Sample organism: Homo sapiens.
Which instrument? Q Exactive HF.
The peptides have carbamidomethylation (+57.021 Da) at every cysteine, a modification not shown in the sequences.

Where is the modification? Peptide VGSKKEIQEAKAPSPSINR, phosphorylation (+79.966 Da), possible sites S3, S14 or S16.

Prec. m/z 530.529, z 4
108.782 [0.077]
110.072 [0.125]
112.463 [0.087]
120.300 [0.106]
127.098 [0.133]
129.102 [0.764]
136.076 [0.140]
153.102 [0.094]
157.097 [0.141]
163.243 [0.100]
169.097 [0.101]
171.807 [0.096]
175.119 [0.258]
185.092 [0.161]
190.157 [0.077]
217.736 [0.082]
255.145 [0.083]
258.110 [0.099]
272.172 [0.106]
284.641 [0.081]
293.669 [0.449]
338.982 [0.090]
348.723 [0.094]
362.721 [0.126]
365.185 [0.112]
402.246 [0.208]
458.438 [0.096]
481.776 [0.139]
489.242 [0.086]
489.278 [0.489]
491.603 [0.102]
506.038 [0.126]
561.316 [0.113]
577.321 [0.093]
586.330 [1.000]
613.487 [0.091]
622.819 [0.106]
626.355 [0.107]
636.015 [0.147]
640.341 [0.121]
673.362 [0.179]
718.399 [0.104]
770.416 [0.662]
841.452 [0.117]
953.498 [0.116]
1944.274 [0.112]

The ion evidence from y6+ at 673.362, y7+ at 770.416 and y8+ at 841.452 matches a modified S3 and not a modification on S14. Ion(s) y4+ at 489.278, y5+ at 586.330 and y7+ at 770.416: match for S3, no match for S16. The modification is located at S3, i.e. VGS(ph)KKEIQEAKAPSPSINR.

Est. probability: 0.99
Peak labels: a2+ (129.102), b2+ (157.097), int. AP (169.097), y1+ (175.119), int. PS (185.092), int. QE (258.110), y5++ (293.669), b7-H3PO4++ (362.721), y3+ (402.246), y4+ (489.278), precursor-H3PO4++++ (506.038), y5+ (586.330), b12-H3PO4++ (626.355), y12-H2O++ (640.341), y6+ (673.362), b14-H3PO4++ (718.399), y7+ (770.416), y8+ (841.452)